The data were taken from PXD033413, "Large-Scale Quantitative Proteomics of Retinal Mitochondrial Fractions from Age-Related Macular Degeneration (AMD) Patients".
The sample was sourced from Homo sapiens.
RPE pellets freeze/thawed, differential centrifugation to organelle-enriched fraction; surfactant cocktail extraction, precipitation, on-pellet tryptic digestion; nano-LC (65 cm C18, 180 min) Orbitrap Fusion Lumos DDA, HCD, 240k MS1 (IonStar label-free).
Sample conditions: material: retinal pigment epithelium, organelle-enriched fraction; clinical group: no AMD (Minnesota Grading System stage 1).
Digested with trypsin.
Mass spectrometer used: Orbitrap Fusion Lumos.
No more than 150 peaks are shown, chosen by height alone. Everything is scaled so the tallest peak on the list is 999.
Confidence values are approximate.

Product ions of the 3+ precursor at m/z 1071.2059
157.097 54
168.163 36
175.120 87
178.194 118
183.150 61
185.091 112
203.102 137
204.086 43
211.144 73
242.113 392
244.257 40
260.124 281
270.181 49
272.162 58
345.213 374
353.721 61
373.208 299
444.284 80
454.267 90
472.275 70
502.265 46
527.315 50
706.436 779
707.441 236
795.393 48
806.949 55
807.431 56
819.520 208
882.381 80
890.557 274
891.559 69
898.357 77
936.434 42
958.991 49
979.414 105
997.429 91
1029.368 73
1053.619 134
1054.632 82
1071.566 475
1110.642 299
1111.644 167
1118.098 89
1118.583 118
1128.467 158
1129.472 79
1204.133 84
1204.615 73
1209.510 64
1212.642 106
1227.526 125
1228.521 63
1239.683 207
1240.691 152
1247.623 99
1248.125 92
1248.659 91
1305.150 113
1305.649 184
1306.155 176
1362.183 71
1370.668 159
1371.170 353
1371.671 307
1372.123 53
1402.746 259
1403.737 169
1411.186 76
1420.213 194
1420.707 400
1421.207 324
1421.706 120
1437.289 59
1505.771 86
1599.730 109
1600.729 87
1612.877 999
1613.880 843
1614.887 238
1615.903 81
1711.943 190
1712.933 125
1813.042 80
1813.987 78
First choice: TTGIVMDSGDGVT[Formyl]HTVPIYEGYALPHAILR
P(correct): 45%
Other possibilities: TTGIVMDSGDGVTHT[Formyl]VPIYEGYALPHAILR 40%
The doubt is over which residue is modified.
Observed mass: 3210.596 Da
What each peak is under the best match: 175.12 -> y1, 706.44 -> y6, 353.72 -> y6^2, 819.52 -> y7, 890.56 -> y8, 1053.62 -> y9, 527.32 -> y9^2, 1110.64 -> y10, 1239.68 -> y11, 1402.75 -> y12, 1612.88 -> y14, 806.95 -> y14^2, 1711.94 -> y15, 1118.10 -> y20^2, 1204.13 -> y22^2, 1305.15 -> y24^2, 1420.21 -> y26^2, 203.10 -> b2, 260.12 -> b3, 373.21 -> b4, 472.28 -> b5, 1599.73 -> b16, 185.09 -> b2-H2O, 242.11 -> b3-H2O, 454.27 -> b5-H2O, 345.21 -> a4, 444.28 -> a5, 157.10 -> internal-GV, 183.15 -> internal-PI-CO, 211.14 -> internal-PI, 270.18 -> internal-GIV, 272.16 -> internal-TGI, 707.44 -> y6 M+1, 891.56 -> y8 M+1, 1111.64 -> y10 M+1, 1240.69 -> y11 M+1, 1305.65 -> y24^2 M+1, 1306.16 -> y24^2 M+2, 1403.74 -> y12 M+1, 1420.71 -> y26^2 M+1, 1421.21 -> y26^2 M+2, 1421.71 -> y26^2 M+3, 1600.73 -> b16 M+1, 1613.88 -> y14 M+1, 1614.89 -> y14 M+2, 1615.90 -> y14 M+3, 1712.93 -> y15 M+1